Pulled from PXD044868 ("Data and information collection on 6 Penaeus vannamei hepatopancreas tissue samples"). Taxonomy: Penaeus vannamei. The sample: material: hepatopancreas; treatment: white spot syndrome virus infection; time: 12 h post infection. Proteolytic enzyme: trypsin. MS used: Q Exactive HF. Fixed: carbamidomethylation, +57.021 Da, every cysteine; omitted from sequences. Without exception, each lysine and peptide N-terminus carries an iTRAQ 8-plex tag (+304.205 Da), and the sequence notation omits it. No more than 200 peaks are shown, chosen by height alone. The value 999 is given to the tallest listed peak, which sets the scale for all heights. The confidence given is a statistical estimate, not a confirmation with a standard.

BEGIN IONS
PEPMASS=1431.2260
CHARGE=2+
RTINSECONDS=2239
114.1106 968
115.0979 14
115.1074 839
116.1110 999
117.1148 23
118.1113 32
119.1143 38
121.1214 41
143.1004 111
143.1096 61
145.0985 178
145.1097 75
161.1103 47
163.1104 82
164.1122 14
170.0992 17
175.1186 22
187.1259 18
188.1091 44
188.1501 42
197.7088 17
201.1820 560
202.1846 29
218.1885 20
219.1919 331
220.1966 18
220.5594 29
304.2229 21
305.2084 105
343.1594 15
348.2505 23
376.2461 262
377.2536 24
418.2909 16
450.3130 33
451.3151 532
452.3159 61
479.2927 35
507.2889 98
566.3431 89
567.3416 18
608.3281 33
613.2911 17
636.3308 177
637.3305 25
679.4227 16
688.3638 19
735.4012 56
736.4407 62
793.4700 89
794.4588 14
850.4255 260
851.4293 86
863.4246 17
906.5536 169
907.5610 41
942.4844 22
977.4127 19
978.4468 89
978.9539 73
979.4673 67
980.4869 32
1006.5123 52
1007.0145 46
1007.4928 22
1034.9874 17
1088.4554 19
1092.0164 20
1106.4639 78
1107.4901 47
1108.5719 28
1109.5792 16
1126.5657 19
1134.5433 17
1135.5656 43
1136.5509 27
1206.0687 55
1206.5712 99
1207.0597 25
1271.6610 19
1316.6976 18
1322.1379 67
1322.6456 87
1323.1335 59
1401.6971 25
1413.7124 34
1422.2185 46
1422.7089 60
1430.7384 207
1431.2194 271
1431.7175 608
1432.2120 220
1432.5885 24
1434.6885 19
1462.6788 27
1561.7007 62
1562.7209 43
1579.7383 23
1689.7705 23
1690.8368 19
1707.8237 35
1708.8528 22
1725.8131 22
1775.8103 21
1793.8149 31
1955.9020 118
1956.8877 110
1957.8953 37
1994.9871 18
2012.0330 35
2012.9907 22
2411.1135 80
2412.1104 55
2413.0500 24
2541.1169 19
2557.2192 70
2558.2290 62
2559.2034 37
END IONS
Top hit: AMEVDERPTEQYSDIGGLDK (confident)
Calculated mass: 2860.4374 Da
Share of listed intensity explained: 66%
Cleavages seen: 13 of 19
Precursor neutral mass: 2860.437 Da
What each peak is:
reporter	114.1106
reporter	115.1074
reporter	116.1110
reporter	117.1148
reporter	118.1113
reporter	119.1143
reporter	121.1214
int(DIGG)	343.1594
a1	348.2505
b1	376.2461
y1	451.3151
y1 iso1	452.3159
a2	479.2927
b2	507.2889
y2	566.3431
y2 iso1	567.3416
a3	608.3281
b3	636.3308
b3 iso1	637.3305
y3	679.4227
b4	735.4012
y4	736.4407
y5	793.4700
b5	850.4255
b5 iso1	851.4293
y6	906.5536
y6 iso1	907.5610
b14++	978.4468
b14++ iso1	978.9539
y15++	1006.5123
y15++ iso1	1007.0145
b15++	1034.9874
b17++	1092.0164
b7	1135.5656
b19++	1206.0687
b19++ iso1	1206.5712
y9	1271.6610
precursor-H2O++	1422.2185
precursor-H2O++ iso1	1422.7089
precursor++	1431.2194
precursor++ iso1	1431.7175
precursor++ iso2	1432.2120
y13-H2O	1708.8528
b14	1955.9020
y15-NH3	1994.9871
y15	2012.0330
b19	2411.1135
b19 iso1	2412.1104